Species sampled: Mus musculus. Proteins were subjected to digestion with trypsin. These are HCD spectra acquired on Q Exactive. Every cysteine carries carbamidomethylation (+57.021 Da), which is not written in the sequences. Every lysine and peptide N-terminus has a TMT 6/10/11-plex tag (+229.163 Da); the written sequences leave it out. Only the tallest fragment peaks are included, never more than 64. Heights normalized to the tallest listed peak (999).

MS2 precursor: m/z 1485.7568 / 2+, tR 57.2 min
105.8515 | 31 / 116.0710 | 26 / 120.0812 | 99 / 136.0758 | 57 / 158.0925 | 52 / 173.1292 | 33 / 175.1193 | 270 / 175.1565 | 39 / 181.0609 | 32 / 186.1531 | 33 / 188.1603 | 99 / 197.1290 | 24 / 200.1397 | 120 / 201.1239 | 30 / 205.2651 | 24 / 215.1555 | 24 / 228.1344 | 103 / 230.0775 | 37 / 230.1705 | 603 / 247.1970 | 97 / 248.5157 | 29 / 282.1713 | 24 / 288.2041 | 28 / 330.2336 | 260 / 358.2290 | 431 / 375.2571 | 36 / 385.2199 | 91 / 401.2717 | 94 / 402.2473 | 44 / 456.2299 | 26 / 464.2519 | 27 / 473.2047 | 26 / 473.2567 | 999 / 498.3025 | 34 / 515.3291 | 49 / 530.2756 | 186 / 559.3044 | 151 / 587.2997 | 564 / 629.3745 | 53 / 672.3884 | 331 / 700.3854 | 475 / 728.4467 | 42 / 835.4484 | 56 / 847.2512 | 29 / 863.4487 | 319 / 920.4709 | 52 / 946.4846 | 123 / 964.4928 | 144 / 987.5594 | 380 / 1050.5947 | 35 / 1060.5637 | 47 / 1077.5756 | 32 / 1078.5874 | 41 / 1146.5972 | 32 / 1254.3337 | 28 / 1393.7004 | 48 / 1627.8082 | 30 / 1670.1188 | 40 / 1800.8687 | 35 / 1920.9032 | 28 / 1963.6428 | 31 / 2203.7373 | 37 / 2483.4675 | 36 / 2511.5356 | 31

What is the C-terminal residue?
R = arginine.

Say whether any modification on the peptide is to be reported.
Negative.

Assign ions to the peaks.
ion	m/z
y1 +R	175.12
y2 +I	288.20
y3 +N	402.25
y4 +I	515.33
y5 +N	629.37
y6 +V	728.45
y9 +SAT	987.56
y13	1393.70
b1 +Q	358.23
b2 +D	473.26
b3 +G	530.28
b4 +G	587.30
b5 +L	700.39
b6 +Y	863.45
b7 +T	964.49
b8 +L	1077.58
y1-17	158.09
y3-17	385.22
y4-17	498.30
b2-17	456.23
b7-18	946.48
b8-17	1060.56
b9-18	1146.60
a1	330.23
a4	559.30
a5	672.39
a6	835.45
internal LS-28	173.13
internal NI-28	200.14
internal LS	201.12
internal NI	228.13
internal DGG	230.08
immonium F	120.08
immonium Y	136.08
whole tag	230.17
b8 M+1	1078.59

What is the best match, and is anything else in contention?
#1 QDGGLYTLSLGNEFGSDSATVNINIR (confidence 99%)